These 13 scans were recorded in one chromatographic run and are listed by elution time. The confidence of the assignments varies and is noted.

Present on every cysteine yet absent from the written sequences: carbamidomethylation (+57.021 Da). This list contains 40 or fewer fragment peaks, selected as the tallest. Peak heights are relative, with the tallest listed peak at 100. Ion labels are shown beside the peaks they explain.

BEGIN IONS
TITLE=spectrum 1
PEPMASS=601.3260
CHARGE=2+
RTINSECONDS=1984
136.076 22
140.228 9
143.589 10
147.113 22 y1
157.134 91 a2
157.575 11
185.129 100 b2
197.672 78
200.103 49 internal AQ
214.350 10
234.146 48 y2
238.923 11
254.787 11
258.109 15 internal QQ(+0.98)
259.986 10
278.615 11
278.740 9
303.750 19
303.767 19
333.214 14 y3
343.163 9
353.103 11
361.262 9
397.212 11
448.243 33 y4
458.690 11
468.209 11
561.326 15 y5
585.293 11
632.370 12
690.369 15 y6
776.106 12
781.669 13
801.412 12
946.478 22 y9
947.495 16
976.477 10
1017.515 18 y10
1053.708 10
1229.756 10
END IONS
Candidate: LAAGAQQ(+0.98)IDVSK [confident, 98%]
Modifications: deamidation on Q7
Error: +2.0 ppm
Share of listed intensity explained: 53%
Bond coverage: 8 of 11
Source protein: Plasminogen (PLG, P80010)
Measured neutral mass: 1200.637 Da
Residues the ladder does not order: L1-A2, G4-Q6

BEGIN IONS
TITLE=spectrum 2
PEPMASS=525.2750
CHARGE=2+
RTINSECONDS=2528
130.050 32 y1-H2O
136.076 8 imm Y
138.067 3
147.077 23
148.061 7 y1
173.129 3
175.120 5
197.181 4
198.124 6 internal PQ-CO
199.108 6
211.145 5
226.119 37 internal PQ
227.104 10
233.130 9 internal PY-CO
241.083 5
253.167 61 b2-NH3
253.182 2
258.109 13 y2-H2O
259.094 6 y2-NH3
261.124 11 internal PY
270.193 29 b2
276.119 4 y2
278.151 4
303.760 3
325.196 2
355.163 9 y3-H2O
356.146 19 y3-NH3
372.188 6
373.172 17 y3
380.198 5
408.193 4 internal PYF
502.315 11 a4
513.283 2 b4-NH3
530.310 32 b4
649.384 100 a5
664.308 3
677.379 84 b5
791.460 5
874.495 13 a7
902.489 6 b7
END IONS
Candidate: IRPYFPQQ(+0.98) [fairly confident, 95%]
Modifications: deamidation on Q8
Error: +1.2 ppm
Share of listed intensity explained: 85%
Bond coverage: 5 of 7
Source protein: Fibrinogen beta chain (FGB, F6PH38)
Measured neutral mass: 1048.535 Da
Residues the ladder does not order: I1-R2, P3-Y4

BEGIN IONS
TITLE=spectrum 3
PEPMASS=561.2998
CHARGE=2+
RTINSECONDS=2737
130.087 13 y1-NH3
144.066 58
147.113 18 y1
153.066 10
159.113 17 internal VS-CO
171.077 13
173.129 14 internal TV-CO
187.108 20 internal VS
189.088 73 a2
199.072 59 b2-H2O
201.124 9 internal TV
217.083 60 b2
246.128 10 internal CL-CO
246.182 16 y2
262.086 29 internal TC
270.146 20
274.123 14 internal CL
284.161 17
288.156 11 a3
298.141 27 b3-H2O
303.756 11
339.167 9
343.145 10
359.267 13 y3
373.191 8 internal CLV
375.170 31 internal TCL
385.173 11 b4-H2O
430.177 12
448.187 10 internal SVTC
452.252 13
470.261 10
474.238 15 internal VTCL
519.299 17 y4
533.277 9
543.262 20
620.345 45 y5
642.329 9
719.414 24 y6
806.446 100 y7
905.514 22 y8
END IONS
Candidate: N(+0.98)TVSVTCLVK [confident, 98%]
Modifications: deamidation on N1
Error: +4.7 ppm
Share of listed intensity explained: 76%
Bond coverage: 8 of 9
Source protein: Immunoglobulin heavy constant mu (IGHM, H9GZQ9)
Measured neutral mass: 1120.585 Da
Residues the ladder does not order: N1-T2

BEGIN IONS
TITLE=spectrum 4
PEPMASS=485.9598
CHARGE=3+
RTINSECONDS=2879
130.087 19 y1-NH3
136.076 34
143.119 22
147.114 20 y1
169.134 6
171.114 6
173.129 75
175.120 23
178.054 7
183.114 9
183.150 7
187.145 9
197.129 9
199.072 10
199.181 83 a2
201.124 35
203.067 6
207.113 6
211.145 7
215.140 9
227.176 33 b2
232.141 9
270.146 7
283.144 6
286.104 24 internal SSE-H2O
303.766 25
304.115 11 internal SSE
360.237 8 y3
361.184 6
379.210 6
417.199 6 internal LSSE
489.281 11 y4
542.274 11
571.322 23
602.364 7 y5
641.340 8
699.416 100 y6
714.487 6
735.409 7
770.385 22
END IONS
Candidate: LLLSSEIPIEGRK picked at isotope +1 [confident, 99%]
Modifications: none
Share of listed intensity explained: 44%
Bond coverage: 6 of 12
Source protein: Adipocyte plasma membrane-associated protein (APMAP, F7CSZ7)
Measured neutral mass: 1454.858 Da (M+1 peak)
Residues the ladder does not order: L3-I7, G11-R12

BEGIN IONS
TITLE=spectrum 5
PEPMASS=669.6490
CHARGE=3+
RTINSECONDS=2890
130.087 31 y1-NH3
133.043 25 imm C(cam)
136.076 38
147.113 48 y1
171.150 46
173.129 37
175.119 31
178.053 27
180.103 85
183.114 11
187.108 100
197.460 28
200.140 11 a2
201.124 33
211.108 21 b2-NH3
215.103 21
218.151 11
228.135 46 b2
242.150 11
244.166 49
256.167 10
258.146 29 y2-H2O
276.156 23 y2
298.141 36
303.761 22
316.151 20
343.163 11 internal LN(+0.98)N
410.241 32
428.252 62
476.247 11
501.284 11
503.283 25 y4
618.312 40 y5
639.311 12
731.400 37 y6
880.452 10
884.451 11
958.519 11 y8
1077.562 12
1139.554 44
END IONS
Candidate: VQGCTSQAGCNLLN(+0.98)NIEK [fairly confident, 85%]
Modifications: deamidation on N14
Error: +2.7 ppm
Share of listed intensity explained: 30%
Bond coverage: 7 of 17
Measured neutral mass: 2005.925 Da
Residues the ladder does not order: V1-Q2, G3-C10, N11-L12, N15-I16

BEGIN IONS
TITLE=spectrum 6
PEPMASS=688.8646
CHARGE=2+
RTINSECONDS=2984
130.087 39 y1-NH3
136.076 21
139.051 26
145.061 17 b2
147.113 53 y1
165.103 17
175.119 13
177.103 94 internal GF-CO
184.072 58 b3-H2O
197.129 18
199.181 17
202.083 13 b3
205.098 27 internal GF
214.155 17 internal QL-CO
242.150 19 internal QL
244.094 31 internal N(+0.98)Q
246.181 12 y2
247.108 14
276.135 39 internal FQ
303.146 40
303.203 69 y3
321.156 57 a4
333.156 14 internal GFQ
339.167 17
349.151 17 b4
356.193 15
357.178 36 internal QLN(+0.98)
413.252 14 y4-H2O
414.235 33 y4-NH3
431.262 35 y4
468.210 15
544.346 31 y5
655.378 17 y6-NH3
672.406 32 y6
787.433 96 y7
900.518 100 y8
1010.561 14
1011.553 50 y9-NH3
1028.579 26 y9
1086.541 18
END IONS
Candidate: GSGFQLN(+0.98)QLQGVK [confident, 99%]
Modifications: deamidation on N7
Error: +3.7 ppm
Share of listed intensity explained: 81%
Bond coverage: 11 of 12
Source protein: Lactotransferrin (LTF, O77811)
Measured neutral mass: 1375.715 Da
Residues the ladder does not order: G1-S2

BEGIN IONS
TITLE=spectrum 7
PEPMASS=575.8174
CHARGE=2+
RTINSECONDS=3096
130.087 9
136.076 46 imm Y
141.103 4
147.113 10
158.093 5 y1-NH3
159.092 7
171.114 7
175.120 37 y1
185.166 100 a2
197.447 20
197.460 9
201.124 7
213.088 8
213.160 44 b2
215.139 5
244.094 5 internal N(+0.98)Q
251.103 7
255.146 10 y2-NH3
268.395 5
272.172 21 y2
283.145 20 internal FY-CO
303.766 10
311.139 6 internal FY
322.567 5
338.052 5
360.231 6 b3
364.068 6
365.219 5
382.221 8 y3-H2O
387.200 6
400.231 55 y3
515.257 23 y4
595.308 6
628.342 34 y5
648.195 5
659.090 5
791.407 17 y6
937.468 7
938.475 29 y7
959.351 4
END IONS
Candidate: VIFYIN(+0.98)QPR [confident, 98%]
Modifications: deamidation on N6
Error: +1.7 ppm
Share of listed intensity explained: 74%
Bond coverage: 7 of 8
Source protein: Fetuin B (FETUB, F6RRV1)
Measured neutral mass: 1149.620 Da
Residues the ladder does not order: V1-I2

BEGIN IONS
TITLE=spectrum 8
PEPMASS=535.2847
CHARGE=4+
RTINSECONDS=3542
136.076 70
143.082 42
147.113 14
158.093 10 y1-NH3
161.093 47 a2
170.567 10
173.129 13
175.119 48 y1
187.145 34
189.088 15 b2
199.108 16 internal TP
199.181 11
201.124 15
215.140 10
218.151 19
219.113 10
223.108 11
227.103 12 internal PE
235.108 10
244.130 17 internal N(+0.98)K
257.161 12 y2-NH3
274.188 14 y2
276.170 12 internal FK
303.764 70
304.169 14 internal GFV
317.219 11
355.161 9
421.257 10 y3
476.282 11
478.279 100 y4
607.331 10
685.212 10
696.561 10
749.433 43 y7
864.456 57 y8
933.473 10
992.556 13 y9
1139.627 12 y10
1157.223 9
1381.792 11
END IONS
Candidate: STPEN(+0.98)KDLLFKDSALGFVR [fairly confident, 85%]
Modifications: deamidation on N5
Error: +1.9 ppm
Share of listed intensity explained: 51%
Bond coverage: 9 of 18
Source protein: Lactotransferrin (LTF, O77811)
Measured neutral mass: 2137.110 Da
Residues the ladder does not order: S1-T2, P3-L9, S13-L15

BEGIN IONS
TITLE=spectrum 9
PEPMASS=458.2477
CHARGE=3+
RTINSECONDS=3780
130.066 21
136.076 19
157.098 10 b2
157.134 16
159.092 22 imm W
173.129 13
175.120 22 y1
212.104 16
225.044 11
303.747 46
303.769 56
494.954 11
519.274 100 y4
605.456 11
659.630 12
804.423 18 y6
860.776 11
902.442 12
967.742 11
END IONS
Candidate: GVSLPNWVCLAR picked at isotope +1 [leaning, 80%]
Measured neutral mass: 1371.721 Da (M+1 peak)

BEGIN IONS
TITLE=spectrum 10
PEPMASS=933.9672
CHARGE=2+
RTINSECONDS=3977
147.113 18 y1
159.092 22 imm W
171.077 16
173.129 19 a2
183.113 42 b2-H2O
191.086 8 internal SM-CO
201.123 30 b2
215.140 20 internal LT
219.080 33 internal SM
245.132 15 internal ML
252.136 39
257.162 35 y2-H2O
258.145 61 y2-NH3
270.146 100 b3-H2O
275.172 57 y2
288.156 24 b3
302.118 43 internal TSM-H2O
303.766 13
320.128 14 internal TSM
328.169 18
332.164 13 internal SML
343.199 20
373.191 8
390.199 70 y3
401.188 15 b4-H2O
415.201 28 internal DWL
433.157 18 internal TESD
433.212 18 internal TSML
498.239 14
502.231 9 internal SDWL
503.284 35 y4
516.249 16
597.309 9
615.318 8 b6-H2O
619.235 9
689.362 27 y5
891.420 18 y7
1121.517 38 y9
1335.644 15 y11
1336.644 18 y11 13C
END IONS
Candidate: VTSMLTITESDWLN(+0.98)QK [confident, 99%]
Modifications: deamidation on N14
Error: +6.3 ppm
Share of listed intensity explained: 84%
Bond coverage: 10 of 15
Source protein: Ig mu chain C region (IGHM, A0A3Q2H908)
Measured neutral mass: 1865.920 Da
Residues the ladder does not order: V1-T2, M4-L5, T6-I7, T8-E9, S10-D11

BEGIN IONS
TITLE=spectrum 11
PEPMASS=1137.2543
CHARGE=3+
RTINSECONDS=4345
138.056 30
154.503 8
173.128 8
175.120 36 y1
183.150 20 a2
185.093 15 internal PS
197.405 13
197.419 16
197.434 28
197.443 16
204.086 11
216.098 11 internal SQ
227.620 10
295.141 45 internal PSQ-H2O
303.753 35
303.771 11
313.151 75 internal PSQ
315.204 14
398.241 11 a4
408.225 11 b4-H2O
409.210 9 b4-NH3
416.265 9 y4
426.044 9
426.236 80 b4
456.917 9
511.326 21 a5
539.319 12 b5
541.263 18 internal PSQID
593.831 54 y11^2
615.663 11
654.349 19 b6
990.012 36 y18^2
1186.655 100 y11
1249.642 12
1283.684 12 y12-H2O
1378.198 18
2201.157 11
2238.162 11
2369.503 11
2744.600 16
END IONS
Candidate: IPSQIDSGLYLGANYLTATQN(+0.98)LRETAAEVAAR picked at isotope +2 [tentative, 60%]
Measured neutral mass: 3408.741 Da (M+2 peak)

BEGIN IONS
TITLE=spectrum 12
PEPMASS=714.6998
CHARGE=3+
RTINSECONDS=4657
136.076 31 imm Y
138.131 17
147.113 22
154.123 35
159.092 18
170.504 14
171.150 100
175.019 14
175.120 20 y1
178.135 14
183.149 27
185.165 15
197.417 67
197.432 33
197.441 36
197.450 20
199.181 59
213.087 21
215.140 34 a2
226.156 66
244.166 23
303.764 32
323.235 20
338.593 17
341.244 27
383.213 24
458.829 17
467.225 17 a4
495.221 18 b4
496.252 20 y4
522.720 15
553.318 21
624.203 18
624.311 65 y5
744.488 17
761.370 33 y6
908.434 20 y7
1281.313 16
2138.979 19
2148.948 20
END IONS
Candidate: LEDHLEGVINIFHQYSAR picked at isotope +1 [fairly confident, 90%]
Modifications: none
Share of listed intensity explained: 23%
Bond coverage: 6 of 17
Source protein: Protein S100 (S100A12, F6Z230)
Measured neutral mass: 2141.078 Da (M+1 peak)
Residues the ladder does not order: L1-H4, L5-I11, Y15-A17

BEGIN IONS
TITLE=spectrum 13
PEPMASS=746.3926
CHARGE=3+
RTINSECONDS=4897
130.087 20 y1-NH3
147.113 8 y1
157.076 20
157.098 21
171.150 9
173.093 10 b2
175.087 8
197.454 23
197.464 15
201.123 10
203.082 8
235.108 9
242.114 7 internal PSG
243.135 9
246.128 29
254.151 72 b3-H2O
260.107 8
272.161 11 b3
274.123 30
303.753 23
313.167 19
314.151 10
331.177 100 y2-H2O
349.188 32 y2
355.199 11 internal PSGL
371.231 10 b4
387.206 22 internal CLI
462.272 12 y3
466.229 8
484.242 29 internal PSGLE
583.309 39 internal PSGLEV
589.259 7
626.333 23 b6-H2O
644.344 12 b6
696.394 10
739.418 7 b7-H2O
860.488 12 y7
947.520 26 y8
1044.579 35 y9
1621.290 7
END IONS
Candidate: ATVVCLISDFSPSGLEVIW(+15.99)K [fairly confident, 90%]
Modifications: oxidation on W19
Error: +4.9 ppm
Share of listed intensity explained: 64%
Bond coverage: 10 of 19
Measured neutral mass: 2236.156 Da
Residues the ladder does not order: A1-T2, C5-L6, I7-S11, G14-V17

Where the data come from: The origin of the sample is Equus caballus. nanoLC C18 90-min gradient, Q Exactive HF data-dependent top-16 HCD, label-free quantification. Digestion was done with trypsin. The instrument in this experiment was Q Exactive HF.